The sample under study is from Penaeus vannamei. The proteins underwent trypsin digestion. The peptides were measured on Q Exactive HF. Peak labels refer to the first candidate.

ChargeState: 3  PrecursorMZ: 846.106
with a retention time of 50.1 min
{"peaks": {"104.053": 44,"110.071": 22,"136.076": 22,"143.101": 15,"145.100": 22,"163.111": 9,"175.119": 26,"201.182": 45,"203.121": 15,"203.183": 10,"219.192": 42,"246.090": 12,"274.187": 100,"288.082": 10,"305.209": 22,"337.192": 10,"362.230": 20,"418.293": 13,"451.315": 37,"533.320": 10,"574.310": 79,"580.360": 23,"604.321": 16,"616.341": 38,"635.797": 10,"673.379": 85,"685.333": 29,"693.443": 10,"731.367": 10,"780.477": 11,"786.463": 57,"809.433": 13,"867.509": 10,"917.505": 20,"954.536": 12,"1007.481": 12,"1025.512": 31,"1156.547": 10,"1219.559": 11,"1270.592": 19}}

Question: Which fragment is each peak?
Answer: {"y1": 451.32, "y2": 580.36, "y3": 693.44, "y4": 780.48, "y5": 867.51, "y6": 954.54, "b1": 418.29, "b2": 533.32, "b4": 809.43, "b6": 1025.51, "b7": 1156.55, "b8": 1270.59, "b6-H2O": 1007.48, "Imm-M": 104.05}

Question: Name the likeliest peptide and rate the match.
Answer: (+304.21)-LDFESEMNVAAASSSLEK(+304.21) (high, 99%)

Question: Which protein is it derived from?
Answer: Actin 2 (C7M84_015878, A0A423SPG0), residues 223 to 240; the same sequence is also encoded elsewhere (other genes: 11).

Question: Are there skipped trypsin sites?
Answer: None.